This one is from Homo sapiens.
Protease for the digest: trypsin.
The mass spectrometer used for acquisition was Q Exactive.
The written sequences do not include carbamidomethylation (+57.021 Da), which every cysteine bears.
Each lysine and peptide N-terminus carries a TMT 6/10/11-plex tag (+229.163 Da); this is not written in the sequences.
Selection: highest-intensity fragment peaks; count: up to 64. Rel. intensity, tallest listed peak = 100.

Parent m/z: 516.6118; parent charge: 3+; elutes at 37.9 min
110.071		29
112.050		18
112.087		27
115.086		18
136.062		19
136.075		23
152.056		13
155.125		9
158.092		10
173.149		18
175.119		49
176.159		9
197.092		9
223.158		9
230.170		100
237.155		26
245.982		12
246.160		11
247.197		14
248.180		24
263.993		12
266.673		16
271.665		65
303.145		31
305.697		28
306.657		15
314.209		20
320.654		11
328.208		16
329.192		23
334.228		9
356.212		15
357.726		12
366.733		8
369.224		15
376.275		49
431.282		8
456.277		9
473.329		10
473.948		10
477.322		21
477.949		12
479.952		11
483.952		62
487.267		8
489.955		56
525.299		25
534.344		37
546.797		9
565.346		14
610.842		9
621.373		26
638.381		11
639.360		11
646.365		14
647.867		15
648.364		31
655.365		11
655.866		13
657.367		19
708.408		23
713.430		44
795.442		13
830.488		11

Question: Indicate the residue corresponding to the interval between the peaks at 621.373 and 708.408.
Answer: Gap: 87.035 | Match: serine (S) | Residue mass: 87.032

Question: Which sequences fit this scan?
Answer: SRS[Phospho]LSSSGTK, probability 0.98

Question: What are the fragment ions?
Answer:
376.275 → y1
477.322 → y2
534.344 → y3
621.373 → y4
708.408 → y5
795.442 → y6
237.155 → b2²⁺
320.654 → b3²⁺
456.277 → b2-NH3
271.665 → b3-H3PO4²⁺
328.208 → b4-H3PO4²⁺
487.267 → b8-H3PO4²⁺
483.952 → prec-H3PO4³⁺
112.087 → R-NH3 immonium
230.170 → tag ion

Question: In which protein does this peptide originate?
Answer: Eukaryotic translation initiation factor 2-alpha kinase 3 (EIF2AK3, Q9NZJ5), residues 1092 to 1101.